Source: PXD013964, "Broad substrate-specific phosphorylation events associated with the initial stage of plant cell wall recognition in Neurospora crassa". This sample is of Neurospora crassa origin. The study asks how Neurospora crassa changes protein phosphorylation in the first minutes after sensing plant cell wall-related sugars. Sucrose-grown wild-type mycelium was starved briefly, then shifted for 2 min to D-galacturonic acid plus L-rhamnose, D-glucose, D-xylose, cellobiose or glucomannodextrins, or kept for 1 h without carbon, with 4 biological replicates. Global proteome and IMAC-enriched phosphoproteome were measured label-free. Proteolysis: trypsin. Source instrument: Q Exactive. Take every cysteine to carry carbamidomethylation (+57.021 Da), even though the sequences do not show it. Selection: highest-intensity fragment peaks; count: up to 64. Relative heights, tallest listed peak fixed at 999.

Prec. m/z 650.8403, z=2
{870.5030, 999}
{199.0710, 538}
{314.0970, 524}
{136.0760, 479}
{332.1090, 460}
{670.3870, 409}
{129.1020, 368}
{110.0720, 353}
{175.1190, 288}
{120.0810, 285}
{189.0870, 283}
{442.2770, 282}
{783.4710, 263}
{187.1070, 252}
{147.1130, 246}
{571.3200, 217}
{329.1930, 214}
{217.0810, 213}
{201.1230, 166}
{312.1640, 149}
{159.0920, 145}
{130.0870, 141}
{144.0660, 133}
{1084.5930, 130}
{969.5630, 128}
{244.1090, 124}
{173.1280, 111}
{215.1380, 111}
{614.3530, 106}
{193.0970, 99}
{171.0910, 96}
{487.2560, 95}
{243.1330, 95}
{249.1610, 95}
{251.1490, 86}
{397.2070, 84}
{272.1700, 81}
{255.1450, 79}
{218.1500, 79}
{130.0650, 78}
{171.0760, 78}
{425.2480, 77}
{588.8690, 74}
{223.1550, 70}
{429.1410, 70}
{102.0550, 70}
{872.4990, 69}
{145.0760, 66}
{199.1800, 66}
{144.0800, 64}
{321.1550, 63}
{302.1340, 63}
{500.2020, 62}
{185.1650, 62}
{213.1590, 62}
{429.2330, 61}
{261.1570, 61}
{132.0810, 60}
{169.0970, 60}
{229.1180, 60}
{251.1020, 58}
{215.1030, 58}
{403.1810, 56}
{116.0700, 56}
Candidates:
#1 DTDVSLVEIGPR (near certain)
Modifications: none | Molecular formula: C55H93N15O21 | Matched intensity: 64% | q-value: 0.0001 | Taxon: Neurospora crassa | Residues whose order the peaks leave open: D1-T2
Fragment annotation:
102.0550  E immonium
169.0970  internal VS-18
173.1280  internal SL-28
175.1190  y1
185.1650  internal LV-28
187.1070  internal VS
189.0870  a2
199.0710  b2-18
201.1230  internal SL
213.1590  internal LV
215.1030  internal DV
215.1380  internal EI-28
217.0810  b2
229.1180  internal VE
243.1330  internal EI
255.1450  y2-17
272.1700  y2
302.1340  internal DVS
312.1640  y3-17
314.0970  b3-18
329.1930  y3
332.1090  b3
397.2070  internal EIGP
403.1810  internal TDVS
425.2480  y4-17
429.2330  internal SLVE
442.2770  y4
500.2020  b5-18
571.3200  y5
670.3870  y6
783.4710  y7
870.5030  y8
969.5630  y9
1084.5930  y10